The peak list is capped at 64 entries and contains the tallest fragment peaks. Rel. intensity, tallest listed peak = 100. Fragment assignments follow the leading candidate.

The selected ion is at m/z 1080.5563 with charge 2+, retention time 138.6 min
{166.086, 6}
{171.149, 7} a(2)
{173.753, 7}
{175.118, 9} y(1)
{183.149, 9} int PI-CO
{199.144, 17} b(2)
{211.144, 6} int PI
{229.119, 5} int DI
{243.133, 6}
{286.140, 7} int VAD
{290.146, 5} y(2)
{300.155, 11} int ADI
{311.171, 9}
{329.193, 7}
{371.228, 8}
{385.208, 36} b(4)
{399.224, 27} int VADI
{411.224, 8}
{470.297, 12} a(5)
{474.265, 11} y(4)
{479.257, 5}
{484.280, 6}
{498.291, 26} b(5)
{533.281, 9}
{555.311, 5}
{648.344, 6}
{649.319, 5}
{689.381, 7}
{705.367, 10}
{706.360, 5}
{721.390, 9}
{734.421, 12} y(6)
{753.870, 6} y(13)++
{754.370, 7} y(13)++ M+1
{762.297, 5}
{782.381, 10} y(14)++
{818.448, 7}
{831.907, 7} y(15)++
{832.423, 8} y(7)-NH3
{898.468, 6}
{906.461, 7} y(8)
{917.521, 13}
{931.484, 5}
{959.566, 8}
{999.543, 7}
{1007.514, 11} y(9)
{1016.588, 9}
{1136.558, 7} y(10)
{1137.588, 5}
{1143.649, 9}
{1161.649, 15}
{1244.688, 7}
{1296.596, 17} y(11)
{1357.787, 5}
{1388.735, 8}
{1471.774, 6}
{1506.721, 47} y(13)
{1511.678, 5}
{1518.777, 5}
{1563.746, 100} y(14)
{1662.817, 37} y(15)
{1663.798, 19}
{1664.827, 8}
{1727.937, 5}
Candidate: VVADIVGPIC[+57.0215]ETGDFLALDR (99%)
Calculated mass: 2159.0933 Da
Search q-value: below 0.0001
Protein's organism: Aquifex aeolicus

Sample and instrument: Taxonomy: Aquifex aeolicus. Sample details: strain: VF5; material: cells; medium: SME mineral medium with H2/CO2 and thiosulfate; time: late exponential phase; extract: soluble fraction. The protease here was trypsin. Tandem mass spectra were obtained on Q Exactive by means of HCD fragmentation.